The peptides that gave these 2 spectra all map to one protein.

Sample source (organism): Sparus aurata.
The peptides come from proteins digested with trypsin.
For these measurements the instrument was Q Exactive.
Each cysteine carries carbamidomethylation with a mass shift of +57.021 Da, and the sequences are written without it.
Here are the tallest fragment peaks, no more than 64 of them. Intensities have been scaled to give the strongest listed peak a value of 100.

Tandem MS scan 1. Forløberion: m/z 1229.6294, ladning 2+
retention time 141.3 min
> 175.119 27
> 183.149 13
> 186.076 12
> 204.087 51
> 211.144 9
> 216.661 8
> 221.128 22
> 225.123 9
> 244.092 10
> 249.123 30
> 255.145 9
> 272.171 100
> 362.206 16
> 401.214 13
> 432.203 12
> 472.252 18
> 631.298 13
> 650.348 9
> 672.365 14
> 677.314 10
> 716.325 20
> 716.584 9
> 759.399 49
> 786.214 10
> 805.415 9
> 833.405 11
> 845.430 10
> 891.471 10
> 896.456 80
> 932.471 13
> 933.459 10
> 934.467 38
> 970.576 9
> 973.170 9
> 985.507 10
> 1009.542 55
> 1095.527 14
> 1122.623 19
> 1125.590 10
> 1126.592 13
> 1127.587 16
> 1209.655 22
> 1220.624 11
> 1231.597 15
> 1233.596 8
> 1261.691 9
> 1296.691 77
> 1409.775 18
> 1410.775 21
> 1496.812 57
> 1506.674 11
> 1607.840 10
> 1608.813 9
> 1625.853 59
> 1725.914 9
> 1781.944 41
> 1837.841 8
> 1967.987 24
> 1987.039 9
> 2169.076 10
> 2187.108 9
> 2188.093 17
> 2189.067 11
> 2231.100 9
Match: TFLEGEGVESISSIIHSSLAEPR, probability 99%
Assigned peaks: [(175.119, "y1 +R"), (272.171, "y2 +P"), (401.214, "y3 +E"), (472.252, "y4 +A"), (672.365, "y6 +SL"), (759.399, "y7 +S"), (896.456, "y8 +H"), (1009.542, "y9 +I"), (1122.623, "y10 +I"), (1209.655, "y11 +S"), (1296.691, "y12 +S"), (1409.775, "y13 +I"), (1496.812, "y14 +S"), (1625.853, "y15 +E"), (1781.944, "y17 +GV"), (891.471, "y17^2"), (1967.987, "y19 +GE"), (249.123, "b2 +TF"), (362.206, "b3 +L"), (677.314, "b6 +EGE"), (833.405, "b8 +GV"), (2187.108, "b21"), (255.145, "y2-NH3"), (1607.840, "y15-H2O"), (1608.813, "y15-NH3"), (716.325, "b7-H2O"), (1231.597, "b12-H2O"), (2169.076, "b21-H2O"), (221.128, "a2"), (1220.624, "prec-H2O^2"), (244.092, "GEG internal"), (1410.775, "y13 iso1")]

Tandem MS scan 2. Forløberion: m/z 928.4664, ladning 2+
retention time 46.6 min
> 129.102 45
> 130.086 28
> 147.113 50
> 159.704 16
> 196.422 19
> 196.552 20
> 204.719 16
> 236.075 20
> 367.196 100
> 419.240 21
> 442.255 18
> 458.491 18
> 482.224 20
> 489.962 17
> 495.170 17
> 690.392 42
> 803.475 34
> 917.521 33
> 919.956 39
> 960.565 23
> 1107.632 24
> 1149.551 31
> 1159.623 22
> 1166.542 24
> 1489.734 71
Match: RVYATVLNAGNNTDGYK, probability 99%
Assigned peaks: [(147.113, "y1 +K"), (367.196, "y3 +GY"), (482.224, "y4 +D"), (1166.542, "y11"), (419.240, "b3 +RVY"), (690.392, "b6 +ATV"), (803.475, "b7 +L"), (917.521, "b8 +N"), (1159.623, "b11 +AGN"), (1489.734, "b14 +NTD"), (129.102, "y1-H2O"), (130.086, "y1-NH3"), (919.956, "prec-NH3^2")]

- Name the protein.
  Fatty acid synthase (FASN, A0A671VFH0).